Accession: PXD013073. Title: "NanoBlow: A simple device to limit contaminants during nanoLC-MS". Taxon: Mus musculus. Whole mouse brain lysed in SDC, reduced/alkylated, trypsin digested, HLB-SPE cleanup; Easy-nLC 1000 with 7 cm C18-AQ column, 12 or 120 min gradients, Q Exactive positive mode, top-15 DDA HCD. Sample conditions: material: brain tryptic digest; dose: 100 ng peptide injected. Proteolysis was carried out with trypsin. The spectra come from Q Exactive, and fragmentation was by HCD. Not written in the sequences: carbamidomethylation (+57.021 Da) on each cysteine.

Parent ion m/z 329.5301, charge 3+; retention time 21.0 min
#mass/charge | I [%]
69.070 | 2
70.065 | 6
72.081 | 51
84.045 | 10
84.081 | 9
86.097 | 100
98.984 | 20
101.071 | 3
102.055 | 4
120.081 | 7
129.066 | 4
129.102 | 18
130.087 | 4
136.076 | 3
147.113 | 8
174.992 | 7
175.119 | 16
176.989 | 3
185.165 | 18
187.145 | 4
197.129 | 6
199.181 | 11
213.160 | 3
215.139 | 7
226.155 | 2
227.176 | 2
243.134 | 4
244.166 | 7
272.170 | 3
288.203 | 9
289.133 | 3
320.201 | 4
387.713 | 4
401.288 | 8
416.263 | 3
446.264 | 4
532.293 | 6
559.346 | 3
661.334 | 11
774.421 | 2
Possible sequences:
* VIIECKPK (prob. 0.99)
Modified residues: only the fixed ones; Molecular formula: C44H79N11O12S; Monoisotopic mass: 985.5630 Da; Precursor error: +5.5 ppm; Matched intensity: 73%; Bonds covered: 5 of 7; Stretches of unproven order: V1-I2, C5-K6
Identified fragments:
147.113	y1
244.166	y2
532.293	y4
661.334	y5
774.421	y6
387.713	y6²⁺
213.160	b2
129.102	y1-H2O
130.087	y1-NH3
226.155	y2-H2O
185.165	a2
199.181	int. II-CO
215.139	int. IE-CO
227.176	int. II
243.134	int. IE
289.133	int. CK
70.065	imm. P
72.081	imm. V
84.045	imm. E-H2O
84.081	imm. K-NH3
86.097	imm. L/I
102.055	imm. E